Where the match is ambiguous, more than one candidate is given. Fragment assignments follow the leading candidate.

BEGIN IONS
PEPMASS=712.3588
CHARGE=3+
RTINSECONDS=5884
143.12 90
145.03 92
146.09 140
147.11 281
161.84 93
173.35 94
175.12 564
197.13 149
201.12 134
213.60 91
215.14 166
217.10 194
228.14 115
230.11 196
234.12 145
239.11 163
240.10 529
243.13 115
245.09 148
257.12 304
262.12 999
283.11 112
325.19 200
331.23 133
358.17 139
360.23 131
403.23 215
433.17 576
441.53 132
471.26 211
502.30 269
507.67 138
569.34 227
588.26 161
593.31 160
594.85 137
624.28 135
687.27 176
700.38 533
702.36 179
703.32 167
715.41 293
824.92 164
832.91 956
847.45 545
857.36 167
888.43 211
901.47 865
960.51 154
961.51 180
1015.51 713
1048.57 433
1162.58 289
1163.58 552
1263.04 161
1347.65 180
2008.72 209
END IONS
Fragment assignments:
147.11	y1
197.13	b2-H2O
215.14	b2
325.19	b3-H2O
331.23	y3
358.17	internal TQQ
433.17	internal PGYD
471.26	b4
569.34	y5
700.38	y6
832.91	y15++
847.45	y7
888.43	y16-NH3++
1347.65	y12
Sequence: LTQQPGYDGQSLFMTHALK (prob. 90%)
Mods: none
Elemental formula: C95H147N25O29S
Monoisotopic mass: 2134.0517 Da
Precursor error: +1.3 ppm
Share of listed intensity explained: 30%
Bond coverage: 8 of 18
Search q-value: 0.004
Protein: Uncharacterized protein (B9G79_02280, A0A1Z3N4R4)
Neutral mass: 2134.055 Da
Stretches of unproven order: L1-T2, P5-Y7, D8-L12, T15-H16, A17-L18

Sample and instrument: Recorded for this sample: organism: Bdellovibrio bacteriovorus; material: cells; extract: whole cell extract; method: Q Exactive, HCD, 120 min gradient. Peptides were generated by digestion with trypsin. Ions fragmented via HCD.